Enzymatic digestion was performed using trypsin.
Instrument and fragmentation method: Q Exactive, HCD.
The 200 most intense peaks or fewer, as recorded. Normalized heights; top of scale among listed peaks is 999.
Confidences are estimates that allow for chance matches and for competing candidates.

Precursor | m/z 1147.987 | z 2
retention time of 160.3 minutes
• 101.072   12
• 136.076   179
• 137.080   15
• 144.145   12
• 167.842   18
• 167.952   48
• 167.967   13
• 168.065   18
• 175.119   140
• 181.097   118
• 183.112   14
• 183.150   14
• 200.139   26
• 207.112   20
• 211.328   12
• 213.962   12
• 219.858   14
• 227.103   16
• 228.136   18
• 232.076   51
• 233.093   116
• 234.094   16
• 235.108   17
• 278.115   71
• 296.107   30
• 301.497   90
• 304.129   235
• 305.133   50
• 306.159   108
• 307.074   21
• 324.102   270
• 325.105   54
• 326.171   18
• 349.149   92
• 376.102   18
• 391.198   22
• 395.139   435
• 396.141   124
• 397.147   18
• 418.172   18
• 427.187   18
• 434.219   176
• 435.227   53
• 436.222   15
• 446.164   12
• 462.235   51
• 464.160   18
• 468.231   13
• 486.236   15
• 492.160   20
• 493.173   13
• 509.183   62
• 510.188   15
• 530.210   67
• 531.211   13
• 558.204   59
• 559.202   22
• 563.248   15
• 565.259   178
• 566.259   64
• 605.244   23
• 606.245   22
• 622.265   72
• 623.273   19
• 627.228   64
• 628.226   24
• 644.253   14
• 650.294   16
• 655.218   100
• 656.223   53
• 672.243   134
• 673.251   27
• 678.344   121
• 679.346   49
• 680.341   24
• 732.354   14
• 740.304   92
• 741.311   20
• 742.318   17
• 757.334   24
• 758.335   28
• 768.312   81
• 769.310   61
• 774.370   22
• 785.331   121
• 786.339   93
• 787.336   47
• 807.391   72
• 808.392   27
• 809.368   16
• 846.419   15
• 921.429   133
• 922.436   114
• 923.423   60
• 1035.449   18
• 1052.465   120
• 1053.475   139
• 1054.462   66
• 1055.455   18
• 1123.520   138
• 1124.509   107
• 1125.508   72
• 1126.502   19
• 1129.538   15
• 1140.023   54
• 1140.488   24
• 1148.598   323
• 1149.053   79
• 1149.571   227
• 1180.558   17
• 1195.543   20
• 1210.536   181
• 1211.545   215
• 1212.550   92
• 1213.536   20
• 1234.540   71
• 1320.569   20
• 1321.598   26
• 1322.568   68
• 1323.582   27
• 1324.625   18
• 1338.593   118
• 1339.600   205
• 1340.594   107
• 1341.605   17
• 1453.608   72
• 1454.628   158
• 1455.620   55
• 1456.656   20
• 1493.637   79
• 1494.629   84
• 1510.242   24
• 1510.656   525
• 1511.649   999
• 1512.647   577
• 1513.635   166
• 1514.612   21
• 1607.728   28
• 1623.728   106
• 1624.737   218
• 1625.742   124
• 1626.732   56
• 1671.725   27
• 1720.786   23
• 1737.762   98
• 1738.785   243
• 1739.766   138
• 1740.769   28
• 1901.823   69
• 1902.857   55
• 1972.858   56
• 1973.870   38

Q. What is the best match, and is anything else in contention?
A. YC[Carbamidomethyl]AYNIGDQSAMNELMQMR - 99%

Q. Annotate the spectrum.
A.
101.07: Q immonium
136.08: Y immonium
137.08: Y immonium M+1
175.12: y1
200.14: int NI-CO
207.11: int AY-CO
228.14: int NI
232.08: int C[Carbamidomethyl]A
235.11: int AY
278.12: int YN
296.11: a2
306.16: y2
324.10: b2
325.11: b2 M+1
349.15: int AYN
391.20: int YNI
395.14: b3
396.14: b3 M+1
397.15: b3 M+2
434.22: y3
435.23: y3 M+1
462.24: int AYNI
509.18: int C[Carbamidomethyl]AYN
510.19: int C[Carbamidomethyl]AYN M+1
530.21: a4
531.21: a4 M+1
558.20: b4
565.26: y4
566.26: y4 M+1
644.25: a5
655.22: b5-NH3
656.22: b5-NH3 M+1
672.24: b5
673.25: b5 M+1
678.34: y5
679.35: y5 M+1
757.33: a6
768.31: b6-NH3
769.31: b6-NH3 M+1
785.33: b6
786.34: b6 M+1
787.34: b6 M+2
807.39: y6
808.39: y6 M+1
921.43: y7
922.44: y7 M+1
1035.45: y8-NH3
1052.47: y8
1053.48: y8 M+1
1123.52: y9
1210.54: y10
1211.55: y10 M+1
1212.55: y10 M+2
1320.57: y11-H2O
1338.59: y11
1453.61: y12
1493.64: y13-NH3
1494.63: y13-NH3 M+1
1510.66: y13
1623.73: y14
1737.76: y15

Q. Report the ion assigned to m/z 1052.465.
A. You are looking at y8 at m/z 1052.465, which corresponds to the last 8 residues (MNELMQMR), charge 1+.

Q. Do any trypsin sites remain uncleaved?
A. None present.

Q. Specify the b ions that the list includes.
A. b2, b3, b4, b5 and b6.